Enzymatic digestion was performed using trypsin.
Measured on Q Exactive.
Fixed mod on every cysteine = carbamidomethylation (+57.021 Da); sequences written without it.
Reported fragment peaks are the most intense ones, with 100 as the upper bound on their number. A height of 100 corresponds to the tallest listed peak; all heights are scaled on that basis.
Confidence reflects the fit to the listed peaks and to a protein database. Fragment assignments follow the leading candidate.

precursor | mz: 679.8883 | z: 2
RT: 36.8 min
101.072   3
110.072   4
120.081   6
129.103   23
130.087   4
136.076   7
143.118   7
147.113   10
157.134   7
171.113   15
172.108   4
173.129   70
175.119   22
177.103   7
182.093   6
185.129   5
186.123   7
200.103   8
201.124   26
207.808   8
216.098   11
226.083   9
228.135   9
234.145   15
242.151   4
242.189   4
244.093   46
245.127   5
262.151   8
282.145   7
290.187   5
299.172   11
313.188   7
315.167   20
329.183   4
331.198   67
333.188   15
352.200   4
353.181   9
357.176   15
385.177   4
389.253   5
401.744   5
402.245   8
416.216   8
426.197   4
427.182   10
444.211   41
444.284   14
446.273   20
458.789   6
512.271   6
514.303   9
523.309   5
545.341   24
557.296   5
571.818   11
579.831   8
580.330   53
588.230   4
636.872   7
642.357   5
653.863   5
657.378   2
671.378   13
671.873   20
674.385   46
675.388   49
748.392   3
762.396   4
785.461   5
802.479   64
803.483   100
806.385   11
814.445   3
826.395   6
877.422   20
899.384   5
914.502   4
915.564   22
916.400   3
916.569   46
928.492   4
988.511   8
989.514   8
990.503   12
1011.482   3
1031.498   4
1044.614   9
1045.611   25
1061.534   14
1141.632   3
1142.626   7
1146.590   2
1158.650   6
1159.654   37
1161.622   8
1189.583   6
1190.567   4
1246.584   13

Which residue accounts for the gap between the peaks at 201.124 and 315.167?
Measured gap 114.043 versus residue mass 114.043: a match to asparagine (N).

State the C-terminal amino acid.
Arginine, symbol R.

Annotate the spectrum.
{"173.129": "a2", "175.119": "y1", "201.124": "b2", "245.127": "y2-NH3", "262.151": "y2", "315.167": "b3", "329.183": "y6-NH3(2+)", "333.188": "y3", "357.176": "int(LNE)", "401.744": "y7(2+)", "416.216": "a4", "426.197": "b4-H2O", "427.182": "b4-NH3", "444.211": "b4", "446.273": "y4", "545.341": "y5", "557.296": "b5", "579.831": "y10(2+)", "671.378": "precursor-NH3(2+)", "674.385": "y6", "802.479": "y7", "915.564": "y8", "1044.614": "y9", "1141.632": "y10-NH3", "1158.650": "y10"}

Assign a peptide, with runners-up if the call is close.
SLNEIKEVLASR - secure
Probable second peptide in the scan: QAVALANGMDLTR (2+), giving b2 200.103, b3 299.172, y3 389.253, y7 806.385, y8 877.422, y9 990.503